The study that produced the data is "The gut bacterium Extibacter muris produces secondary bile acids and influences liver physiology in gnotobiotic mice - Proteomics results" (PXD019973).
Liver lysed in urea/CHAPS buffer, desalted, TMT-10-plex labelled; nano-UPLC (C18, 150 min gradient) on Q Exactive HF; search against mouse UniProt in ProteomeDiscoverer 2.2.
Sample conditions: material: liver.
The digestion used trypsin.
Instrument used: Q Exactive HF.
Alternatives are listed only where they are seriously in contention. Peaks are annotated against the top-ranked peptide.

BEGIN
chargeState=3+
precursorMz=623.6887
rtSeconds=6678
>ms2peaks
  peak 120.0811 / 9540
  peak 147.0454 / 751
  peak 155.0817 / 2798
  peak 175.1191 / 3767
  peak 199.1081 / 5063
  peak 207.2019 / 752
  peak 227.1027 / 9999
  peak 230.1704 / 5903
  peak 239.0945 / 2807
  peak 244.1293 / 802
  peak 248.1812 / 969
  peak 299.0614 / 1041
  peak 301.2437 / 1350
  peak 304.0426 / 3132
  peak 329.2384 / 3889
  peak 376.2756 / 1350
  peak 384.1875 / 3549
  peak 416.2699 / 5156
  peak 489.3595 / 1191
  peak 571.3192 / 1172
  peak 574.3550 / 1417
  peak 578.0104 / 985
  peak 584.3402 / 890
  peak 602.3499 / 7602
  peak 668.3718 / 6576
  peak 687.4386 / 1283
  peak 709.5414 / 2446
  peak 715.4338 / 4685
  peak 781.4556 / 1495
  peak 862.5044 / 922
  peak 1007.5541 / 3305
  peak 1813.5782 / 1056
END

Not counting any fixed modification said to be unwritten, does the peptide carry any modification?
Yes, it is modified: a TMT 6/10/11-plex tag on the N-terminus.

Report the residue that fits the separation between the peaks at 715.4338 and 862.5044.
Gap 147.0706: phenylalanine (F), residue mass 147.0684.

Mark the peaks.
175.1191: y1 | 571.3192: y5 | 668.3718: y6 | 781.4556: y7 | 1007.5541: y9 | 329.2384: b1 | 416.2699: b2 | 602.3499: b3 | 715.4338: b4 | 862.5044: b5 | 384.1875: y3-NH3 | 584.3402: b3-H2O | 301.2437: a1 | 574.3550: a3 | 687.4386: a4 | 155.0817: internal PG | 199.1081: internal PE-CO | 227.1027: internal PE | 120.0811: immonium F | 230.1704: whole tag

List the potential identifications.
[+229.1629]-VSWLFPELPGLPER 99%

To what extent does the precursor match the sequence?
Theoretical m/z = 623.6872, thus error = +2.3 ppm.